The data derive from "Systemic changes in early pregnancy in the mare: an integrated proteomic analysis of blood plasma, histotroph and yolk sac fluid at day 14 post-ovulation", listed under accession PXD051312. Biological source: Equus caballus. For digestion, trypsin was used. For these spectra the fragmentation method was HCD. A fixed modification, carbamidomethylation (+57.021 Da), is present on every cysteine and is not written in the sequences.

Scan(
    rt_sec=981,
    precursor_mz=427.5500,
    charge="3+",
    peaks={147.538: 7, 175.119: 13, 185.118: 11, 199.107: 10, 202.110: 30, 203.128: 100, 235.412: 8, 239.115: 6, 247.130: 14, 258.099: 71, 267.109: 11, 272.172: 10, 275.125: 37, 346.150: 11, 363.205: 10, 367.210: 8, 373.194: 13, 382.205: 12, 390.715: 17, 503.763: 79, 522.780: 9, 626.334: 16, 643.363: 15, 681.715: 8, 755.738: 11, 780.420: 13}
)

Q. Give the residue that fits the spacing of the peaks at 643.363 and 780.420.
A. The difference is 137.057, which corresponds to histidine (H), residue mass 137.059.

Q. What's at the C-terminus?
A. Arginine, symbol R.

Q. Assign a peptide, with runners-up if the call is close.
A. HHPEHTGGRPR - very high, 99%

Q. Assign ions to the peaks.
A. 503.76 = y9++ | 275.13 = b2 | 390.72 = y7++ | 626.33 = y6-NH3 | 643.36 = y6 | 247.13 = a2 | 175.12 = y1 | 780.42 = y7 | 382.21 = y7-NH3++ | 267.11 = int(EH) | 272.17 = y2 | 239.12 = int(HT)

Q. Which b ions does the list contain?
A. b2.

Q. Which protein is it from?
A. Fibronectin (FN1, Q28377), residues 1483 to 1493.

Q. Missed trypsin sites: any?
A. No.